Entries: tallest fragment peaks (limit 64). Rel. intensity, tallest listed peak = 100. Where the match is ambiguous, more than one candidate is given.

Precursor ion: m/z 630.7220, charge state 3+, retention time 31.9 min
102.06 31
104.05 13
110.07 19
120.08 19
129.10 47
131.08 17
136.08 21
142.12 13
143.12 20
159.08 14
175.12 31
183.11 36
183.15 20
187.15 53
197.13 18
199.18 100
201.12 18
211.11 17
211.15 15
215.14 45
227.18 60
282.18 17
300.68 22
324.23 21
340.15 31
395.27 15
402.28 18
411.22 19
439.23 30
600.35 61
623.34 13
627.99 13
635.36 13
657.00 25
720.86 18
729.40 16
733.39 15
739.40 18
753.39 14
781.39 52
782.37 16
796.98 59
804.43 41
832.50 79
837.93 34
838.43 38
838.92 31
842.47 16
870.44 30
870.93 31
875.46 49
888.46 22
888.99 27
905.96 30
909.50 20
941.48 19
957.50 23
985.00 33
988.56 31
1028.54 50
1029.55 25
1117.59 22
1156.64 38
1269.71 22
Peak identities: 102.06: imm. E, 175.12: y1, 199.18: a2, 227.18: b2, 282.18: int. IAP, 300.68: y5²⁺, 324.23: int. PLL, 395.27: b4, 600.35: y5, 635.36: y11²⁺, 729.40: y6, 796.98: y14²⁺, 832.50: y15²⁺, 842.47: y7, 957.50: y8, 1028.54: y9, 1156.64: y10, 1269.71: y11
Best candidate: IIAPLLLKADLEPQTVR
Probability: 0.99
Mods: none
Molecular formula: C87H152N22O24
Theoretical neutral mass: 1889.1350 Da
Bonds covered: 11 of 16
Source protein: Succinyl-CoA synthetase, alpha subunit (DEACI_1600, A0A8S0XWC9)
Protein's organism: Acididesulfobacillus acetoxydans
Likely also present: ITLGGMAQELAASEDVRK (3+), giving 215.14: b2, 402.28: y3, 733.39: y6, 875.46: y8, 1117.59: y10

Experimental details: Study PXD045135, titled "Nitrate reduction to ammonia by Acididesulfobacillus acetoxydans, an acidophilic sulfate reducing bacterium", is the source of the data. Sample source (organism): Acididesulfobacillus acetoxydans. Conditions of this sample: strain: DSM 29876; material: cells; medium: anoxic basal medium with glycerol and yeast extract; time: mid-exponential phase; treatment: nitrate as electron acceptor (20 mM nitrate). The protein sample was treated with trypsin for digestion. MS instrument: Orbitrap Exploris 480 | fragmentation: HCD.